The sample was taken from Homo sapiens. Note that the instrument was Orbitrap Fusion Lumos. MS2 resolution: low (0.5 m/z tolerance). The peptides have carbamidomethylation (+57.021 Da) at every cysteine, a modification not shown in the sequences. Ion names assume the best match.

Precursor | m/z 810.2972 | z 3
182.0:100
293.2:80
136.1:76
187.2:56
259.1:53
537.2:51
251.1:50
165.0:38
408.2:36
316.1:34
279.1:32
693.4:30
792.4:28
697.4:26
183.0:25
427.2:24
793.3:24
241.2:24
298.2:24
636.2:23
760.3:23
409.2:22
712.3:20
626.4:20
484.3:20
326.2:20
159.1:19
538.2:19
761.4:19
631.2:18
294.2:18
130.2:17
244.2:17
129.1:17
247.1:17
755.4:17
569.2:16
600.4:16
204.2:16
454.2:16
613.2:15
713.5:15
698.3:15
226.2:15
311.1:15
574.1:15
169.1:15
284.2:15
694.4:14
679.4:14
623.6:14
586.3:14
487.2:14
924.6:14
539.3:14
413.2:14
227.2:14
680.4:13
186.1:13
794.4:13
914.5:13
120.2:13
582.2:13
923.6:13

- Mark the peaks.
  - 136.1: immonium Y
- 182.0: y1
- 251.1: a2
- 279.1: b2
- 293.2: y2-H2O
- 311.1: y2
- 408.2: b3
- 537.2: b4
- 538.2: b4+i
- 626.4: y5
- 693.4: b6
- 694.4: b6+i
- 755.4: y6
- 792.4: b7

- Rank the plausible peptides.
    DYEEVGVDS[Phospho]VEGEGEEEGEEY (very high, 99%)

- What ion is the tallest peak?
  It is y1 at m/z 182.0: the last residue (Y), charge 1+.